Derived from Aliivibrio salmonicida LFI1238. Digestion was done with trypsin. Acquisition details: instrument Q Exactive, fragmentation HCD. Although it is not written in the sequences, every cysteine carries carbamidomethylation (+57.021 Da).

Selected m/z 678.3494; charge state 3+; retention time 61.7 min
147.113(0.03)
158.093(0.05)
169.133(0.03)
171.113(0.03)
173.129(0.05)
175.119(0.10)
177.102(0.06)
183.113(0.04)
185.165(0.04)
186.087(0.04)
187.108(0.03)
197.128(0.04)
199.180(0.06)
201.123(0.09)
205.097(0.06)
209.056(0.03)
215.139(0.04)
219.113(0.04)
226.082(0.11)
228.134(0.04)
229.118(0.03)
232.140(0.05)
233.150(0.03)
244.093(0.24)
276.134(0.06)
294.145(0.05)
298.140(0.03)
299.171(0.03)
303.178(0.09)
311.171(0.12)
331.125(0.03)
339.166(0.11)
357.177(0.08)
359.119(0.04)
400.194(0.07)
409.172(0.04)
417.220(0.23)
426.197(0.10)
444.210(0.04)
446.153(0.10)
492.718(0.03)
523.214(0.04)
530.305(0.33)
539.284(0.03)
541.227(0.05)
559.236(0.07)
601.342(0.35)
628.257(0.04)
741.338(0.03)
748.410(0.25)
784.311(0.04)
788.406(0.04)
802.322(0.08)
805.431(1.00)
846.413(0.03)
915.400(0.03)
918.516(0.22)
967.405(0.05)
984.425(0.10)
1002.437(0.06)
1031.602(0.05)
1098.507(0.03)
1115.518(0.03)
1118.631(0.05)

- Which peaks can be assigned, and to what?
  175.119 [y1]; 232.140 [y2]; 303.178 [y3]; 417.220 [y4]; 530.305 [y5]; 601.342 [y6]; 748.410 [y7]; 805.431 [y8]; 918.516 [y9]; 1031.602 [y10]; 1118.631 [y11]; 244.093 [b2]; 357.177 [b3]; 444.210 [b4]; 559.236 [b5]; 802.322 [b7]; 915.400 [b8]; 1002.437 [b9]; 1115.518 [b10]; 158.093 [y1-17]; 400.194 [y4-17]; 788.406 [y8-17]; 226.082 [b2-18]; 339.166 [b3-18]; 426.197 [b4-18]; 541.227 [b5-18]; 784.311 [b7-18]; 984.425 [b9-18]; 171.113 [LG internal]; 173.129 [IS-28 internal]; 177.102 [GF-28 internal]; 183.113 [IS-18 internal]; 186.087 [NA internal]; 201.123 [IS internal]; 205.097 [GF internal]; 219.113 [FA internal]; 228.134 [NI internal]; 229.118 [DL internal]; 276.134 [GFA internal]; 299.171 [ALN internal]; 331.125 [SDQ internal]; 359.119 [DQD internal]; 446.153 [SDQD internal]

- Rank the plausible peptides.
  ENISDQDLSLLGFALNAGR
Estimated confidence: confident

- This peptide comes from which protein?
  GTPase Der (der, B6EGZ1), residues 304 to 322.

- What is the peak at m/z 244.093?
  The signal at m/z 244.093 is annotated b2: the first 2 residues (EN), charge 1+.